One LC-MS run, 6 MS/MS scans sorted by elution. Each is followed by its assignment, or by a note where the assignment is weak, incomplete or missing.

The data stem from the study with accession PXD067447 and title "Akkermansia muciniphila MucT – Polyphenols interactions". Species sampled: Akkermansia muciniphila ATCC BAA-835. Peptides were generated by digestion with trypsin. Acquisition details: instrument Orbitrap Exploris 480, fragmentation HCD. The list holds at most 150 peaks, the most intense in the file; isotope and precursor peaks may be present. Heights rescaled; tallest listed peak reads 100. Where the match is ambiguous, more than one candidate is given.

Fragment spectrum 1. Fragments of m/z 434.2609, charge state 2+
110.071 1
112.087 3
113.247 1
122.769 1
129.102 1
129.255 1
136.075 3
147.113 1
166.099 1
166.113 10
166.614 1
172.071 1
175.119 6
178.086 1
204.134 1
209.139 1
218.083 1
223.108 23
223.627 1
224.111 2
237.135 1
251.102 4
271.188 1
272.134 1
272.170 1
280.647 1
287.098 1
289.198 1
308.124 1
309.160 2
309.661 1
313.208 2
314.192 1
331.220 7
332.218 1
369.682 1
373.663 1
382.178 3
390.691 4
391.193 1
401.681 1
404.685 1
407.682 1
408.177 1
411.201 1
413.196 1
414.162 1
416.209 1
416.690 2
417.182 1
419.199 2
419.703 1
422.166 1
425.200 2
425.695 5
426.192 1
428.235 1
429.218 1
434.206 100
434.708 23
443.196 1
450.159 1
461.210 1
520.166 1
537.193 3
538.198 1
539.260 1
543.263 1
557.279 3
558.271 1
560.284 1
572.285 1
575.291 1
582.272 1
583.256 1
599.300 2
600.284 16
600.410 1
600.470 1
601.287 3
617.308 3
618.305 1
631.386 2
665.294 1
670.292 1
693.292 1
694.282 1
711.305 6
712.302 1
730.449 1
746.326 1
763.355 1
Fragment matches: none made
Plausible peptides: not identified
Seems to contain ions of: SYGNDRR, charge 2, m/z 434.21; its peaks: y1 175.119, b2 251.102, b3 308.124, y2 331.220, b4 422.166, b5 537.193, y5 617.308, b6 693.292

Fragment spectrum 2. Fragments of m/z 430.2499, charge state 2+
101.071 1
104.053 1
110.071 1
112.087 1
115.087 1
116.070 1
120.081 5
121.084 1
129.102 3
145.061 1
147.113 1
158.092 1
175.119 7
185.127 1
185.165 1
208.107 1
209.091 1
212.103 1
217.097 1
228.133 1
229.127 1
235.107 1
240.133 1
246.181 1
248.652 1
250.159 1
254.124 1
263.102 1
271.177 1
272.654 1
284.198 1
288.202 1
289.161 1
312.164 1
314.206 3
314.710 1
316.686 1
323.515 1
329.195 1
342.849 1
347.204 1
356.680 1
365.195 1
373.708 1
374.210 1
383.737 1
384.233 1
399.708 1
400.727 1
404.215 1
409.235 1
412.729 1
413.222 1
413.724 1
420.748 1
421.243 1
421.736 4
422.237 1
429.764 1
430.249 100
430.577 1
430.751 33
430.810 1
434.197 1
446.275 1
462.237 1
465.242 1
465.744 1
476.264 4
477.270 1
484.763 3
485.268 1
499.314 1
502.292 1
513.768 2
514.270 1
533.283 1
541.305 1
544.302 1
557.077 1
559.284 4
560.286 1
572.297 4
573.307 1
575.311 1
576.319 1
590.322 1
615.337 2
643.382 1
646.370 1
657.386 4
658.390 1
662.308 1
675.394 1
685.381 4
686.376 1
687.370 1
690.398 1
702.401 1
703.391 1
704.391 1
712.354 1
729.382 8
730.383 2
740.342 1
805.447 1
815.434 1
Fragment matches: [(104.053, "immonium M"), (112.087, "immonium R-NH3"), (158.092, "y1-NH3"), (175.119, "y1"), (228.133, "b2"), (271.177, "y2-NH3"), (288.202, "y2"), (316.686, "y5++"), (365.195, "y6-NH3++"), (373.708, "y6++"), (374.210, "y6++ iso1"), (384.233, "b3"), (421.243, "p-H2O++"), (421.736, "p-NH3++"), (422.237, "p-NH3++ iso1"), (430.249, "p++"), (430.751, "p++ iso1"), (476.264, "y4"), (477.270, "y4 iso1"), (544.302, "a5"), (572.297, "b5"), (615.337, "y5-NH3"), (657.386, "a6"), (658.390, "a6 iso1"), (685.381, "b6"), (729.382, "y6-NH3"), (730.383, "y6-NH3 iso1")]
Plausible peptides:
1. INRGMIR [75%]

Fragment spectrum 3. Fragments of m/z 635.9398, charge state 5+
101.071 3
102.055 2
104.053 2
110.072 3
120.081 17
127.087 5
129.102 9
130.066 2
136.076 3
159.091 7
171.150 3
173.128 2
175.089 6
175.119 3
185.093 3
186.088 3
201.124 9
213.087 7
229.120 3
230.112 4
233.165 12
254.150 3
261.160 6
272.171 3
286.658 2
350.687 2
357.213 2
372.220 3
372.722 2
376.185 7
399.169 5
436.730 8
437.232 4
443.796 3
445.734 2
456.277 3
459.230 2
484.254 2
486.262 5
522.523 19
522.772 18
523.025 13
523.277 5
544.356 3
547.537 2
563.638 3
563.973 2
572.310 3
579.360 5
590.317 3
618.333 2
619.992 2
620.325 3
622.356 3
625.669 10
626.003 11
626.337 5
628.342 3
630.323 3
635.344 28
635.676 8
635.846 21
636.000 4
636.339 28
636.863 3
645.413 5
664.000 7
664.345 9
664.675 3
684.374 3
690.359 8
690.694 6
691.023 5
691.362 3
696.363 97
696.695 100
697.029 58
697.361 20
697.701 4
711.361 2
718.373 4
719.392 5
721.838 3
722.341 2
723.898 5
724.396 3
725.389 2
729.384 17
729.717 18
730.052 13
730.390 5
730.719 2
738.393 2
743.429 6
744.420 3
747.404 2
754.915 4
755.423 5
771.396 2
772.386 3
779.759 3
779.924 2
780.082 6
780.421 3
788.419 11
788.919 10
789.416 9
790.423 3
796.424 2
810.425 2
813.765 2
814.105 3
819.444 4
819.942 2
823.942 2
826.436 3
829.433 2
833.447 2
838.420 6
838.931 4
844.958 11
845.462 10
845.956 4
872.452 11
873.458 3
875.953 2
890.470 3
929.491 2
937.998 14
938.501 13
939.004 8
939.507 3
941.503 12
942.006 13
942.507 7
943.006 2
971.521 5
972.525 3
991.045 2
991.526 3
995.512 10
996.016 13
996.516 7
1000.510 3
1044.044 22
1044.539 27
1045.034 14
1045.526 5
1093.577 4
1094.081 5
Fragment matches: none made
Plausible peptides: unknown

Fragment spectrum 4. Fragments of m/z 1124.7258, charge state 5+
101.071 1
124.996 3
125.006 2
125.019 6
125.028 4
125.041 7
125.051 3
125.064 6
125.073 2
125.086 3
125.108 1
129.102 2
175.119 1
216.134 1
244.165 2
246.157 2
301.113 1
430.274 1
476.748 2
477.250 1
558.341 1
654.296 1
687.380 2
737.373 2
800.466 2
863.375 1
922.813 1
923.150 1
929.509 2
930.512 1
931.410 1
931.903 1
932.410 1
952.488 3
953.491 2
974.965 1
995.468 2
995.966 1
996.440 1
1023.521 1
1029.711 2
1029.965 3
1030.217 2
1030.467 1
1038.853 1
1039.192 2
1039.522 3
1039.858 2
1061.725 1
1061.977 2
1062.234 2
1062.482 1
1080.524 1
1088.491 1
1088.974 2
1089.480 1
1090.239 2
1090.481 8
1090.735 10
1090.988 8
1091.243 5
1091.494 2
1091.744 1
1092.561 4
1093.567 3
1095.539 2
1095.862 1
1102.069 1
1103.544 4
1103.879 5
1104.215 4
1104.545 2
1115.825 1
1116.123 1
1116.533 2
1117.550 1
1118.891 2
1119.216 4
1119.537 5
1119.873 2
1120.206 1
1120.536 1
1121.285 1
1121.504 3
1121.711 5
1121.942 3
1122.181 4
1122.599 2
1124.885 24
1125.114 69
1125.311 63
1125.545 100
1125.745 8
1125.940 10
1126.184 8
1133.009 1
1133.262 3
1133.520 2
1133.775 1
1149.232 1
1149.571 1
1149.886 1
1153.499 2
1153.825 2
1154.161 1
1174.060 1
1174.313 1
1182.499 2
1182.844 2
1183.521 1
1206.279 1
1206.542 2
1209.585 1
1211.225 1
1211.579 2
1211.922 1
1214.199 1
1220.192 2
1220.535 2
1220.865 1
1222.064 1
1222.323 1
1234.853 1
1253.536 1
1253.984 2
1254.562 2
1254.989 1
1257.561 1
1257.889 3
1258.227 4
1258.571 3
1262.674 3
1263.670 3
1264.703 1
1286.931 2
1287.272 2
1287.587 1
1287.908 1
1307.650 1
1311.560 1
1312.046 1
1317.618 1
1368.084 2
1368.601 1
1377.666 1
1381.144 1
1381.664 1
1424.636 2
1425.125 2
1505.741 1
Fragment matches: none made
Plausible peptides: not identified

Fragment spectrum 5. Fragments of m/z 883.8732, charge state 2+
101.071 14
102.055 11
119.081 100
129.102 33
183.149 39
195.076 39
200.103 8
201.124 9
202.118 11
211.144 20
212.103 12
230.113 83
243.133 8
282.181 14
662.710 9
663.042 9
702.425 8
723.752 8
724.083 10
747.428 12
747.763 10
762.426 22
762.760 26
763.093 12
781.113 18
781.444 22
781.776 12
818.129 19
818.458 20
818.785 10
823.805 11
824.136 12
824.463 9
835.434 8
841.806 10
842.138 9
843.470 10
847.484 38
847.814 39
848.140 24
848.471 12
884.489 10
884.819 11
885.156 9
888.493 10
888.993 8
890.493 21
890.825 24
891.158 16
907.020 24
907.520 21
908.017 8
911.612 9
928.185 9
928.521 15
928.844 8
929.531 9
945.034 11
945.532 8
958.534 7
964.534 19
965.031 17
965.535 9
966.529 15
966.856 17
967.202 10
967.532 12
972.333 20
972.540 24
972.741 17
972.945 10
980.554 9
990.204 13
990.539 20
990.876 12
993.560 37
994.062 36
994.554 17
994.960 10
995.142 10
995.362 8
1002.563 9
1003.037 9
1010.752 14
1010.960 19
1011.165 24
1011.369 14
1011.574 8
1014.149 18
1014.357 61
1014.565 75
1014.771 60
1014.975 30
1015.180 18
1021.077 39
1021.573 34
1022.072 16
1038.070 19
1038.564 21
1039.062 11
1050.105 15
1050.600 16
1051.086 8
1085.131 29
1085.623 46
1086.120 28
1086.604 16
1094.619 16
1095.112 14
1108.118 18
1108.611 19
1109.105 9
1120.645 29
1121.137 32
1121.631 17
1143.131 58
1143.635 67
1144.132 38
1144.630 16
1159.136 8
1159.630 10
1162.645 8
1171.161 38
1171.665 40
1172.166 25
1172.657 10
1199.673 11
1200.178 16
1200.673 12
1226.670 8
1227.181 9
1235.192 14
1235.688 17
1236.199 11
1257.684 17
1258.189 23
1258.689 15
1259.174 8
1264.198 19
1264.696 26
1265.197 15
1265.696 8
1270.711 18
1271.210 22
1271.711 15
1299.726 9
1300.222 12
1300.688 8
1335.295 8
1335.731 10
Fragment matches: [(101.071, "immonium Q")]
Plausible peptides:
1. NAWGDQTNYTYDYR [60%]

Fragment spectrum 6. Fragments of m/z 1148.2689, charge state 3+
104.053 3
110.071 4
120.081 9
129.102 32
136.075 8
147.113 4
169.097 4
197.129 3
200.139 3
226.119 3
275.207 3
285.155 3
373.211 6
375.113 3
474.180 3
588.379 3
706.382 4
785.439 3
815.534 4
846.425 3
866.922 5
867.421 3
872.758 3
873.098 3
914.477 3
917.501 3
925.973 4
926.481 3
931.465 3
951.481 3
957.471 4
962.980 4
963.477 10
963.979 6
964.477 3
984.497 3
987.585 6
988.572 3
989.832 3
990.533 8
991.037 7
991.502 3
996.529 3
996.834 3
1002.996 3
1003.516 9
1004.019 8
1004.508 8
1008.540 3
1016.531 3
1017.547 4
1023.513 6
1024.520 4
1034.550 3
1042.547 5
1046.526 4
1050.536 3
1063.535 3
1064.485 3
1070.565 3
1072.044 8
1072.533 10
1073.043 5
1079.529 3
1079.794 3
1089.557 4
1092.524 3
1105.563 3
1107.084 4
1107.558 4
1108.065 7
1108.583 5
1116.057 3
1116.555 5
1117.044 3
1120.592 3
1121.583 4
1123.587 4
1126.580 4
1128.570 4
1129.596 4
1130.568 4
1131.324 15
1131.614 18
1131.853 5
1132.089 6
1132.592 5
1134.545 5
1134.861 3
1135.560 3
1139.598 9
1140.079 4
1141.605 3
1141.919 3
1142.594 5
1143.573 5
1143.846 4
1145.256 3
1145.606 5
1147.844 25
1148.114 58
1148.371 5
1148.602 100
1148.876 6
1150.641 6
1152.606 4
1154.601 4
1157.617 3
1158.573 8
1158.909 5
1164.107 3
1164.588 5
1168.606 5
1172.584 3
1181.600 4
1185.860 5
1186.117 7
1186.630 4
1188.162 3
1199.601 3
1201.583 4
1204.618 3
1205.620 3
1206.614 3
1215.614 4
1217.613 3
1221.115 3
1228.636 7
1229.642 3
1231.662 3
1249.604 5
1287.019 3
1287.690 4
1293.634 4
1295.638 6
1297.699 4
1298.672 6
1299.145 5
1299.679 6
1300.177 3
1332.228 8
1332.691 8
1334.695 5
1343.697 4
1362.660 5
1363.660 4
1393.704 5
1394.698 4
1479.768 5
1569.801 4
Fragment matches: none made
Plausible peptides: unidentified